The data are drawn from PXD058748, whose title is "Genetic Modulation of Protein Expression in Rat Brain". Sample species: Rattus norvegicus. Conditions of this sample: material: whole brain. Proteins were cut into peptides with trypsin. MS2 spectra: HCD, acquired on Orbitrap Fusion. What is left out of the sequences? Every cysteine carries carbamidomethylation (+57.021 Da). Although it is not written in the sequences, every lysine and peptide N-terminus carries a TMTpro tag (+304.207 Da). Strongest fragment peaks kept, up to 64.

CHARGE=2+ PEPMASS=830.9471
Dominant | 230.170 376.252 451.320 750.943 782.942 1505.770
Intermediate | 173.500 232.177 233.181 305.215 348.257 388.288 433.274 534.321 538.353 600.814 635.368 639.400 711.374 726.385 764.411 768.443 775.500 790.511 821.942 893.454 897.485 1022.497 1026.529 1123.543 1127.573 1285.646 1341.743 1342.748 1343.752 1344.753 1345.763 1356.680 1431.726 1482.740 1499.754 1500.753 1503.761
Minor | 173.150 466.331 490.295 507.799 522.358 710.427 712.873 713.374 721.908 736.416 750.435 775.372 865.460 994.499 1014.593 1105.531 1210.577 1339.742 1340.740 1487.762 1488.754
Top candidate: AGTTEEETSK (prob. 0.99)
Mods: only the fixed ones
Calculated mass: 1659.8812 Da
Error: -1.0 ppm
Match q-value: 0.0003
Precursor neutral mass: 1659.880 Da
Order taken from the database: none
Peak annotations:
451.320	y(1)
538.353	y(2)
639.400	y(3)
768.443	y(4)
897.485	y(5)
1026.529	y(6)
1127.573	y(7)
1285.646	y(9)
376.252	b(1)
433.274	b(2)
534.321	b(3)
635.368	b(4)
764.411	b(5)
893.454	b(6)
1022.497	b(7)
1123.543	b(8)
1210.577	b(9)
750.435	y(4)-H2O
1105.531	b(8)-H2O
348.257	a(1)
736.416	a(5)
865.460	a(6)
994.499	a(7)
821.942	p-H2O^2
305.215	intact tag